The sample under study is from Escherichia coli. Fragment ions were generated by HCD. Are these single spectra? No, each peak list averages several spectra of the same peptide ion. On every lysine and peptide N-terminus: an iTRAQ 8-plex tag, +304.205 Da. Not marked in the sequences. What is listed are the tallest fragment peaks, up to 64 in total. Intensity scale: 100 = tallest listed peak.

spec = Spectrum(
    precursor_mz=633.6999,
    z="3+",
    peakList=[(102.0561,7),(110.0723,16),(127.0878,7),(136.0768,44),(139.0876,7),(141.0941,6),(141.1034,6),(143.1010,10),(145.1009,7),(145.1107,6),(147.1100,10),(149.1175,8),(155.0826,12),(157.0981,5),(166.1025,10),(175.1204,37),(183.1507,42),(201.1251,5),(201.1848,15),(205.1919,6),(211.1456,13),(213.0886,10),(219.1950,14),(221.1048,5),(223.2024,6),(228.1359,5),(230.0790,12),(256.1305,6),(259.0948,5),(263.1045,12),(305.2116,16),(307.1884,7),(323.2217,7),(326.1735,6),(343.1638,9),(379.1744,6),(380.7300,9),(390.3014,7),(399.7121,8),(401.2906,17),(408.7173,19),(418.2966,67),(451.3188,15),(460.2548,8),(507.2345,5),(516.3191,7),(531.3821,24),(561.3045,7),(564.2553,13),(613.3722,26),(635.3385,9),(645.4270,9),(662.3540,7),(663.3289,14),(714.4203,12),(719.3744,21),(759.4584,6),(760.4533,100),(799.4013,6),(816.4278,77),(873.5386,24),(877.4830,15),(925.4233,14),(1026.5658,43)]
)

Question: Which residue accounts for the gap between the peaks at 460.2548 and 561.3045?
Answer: The match is threonine (T): gap 101.0497, residue mass 101.0477.

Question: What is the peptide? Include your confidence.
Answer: {"LINDIPLPGTTGVER": "99%"}

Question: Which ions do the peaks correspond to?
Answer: 175.1204 y1; 460.2548 y4; 561.3045 y5; 662.3540 y6; 719.3744 y7; 816.4278 y8; 408.7173 y8^2; 1026.5658 y10; 418.2966 b1; 531.3821 b2; 645.4270 b3; 760.4533 b4; 873.5386 b5; 799.4013 y8-17; 399.7121 y8-18^2; 390.3014 a1; 127.0878 int PG-28; 155.0826 int PG; 157.0981 int GV; 183.1507 int IP-28; 211.1456 int IP; 228.1359 int IN; 230.0790 int ND; 256.1305 int PGT; 326.1735 int DIP; 343.1638 int IND; 102.0561 imm E; 305.2116 intact tag

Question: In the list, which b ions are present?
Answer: b1, b2, b3, b4 and b5.

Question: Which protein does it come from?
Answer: Potassium-transporting ATPase potassium-binding subunit (kdpA, P03959), residues 30 to 44.

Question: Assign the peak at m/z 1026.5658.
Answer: That peak, m/z 1026.5658, is y10: the last 10 residues (PLPGTTGVER), charge 1+.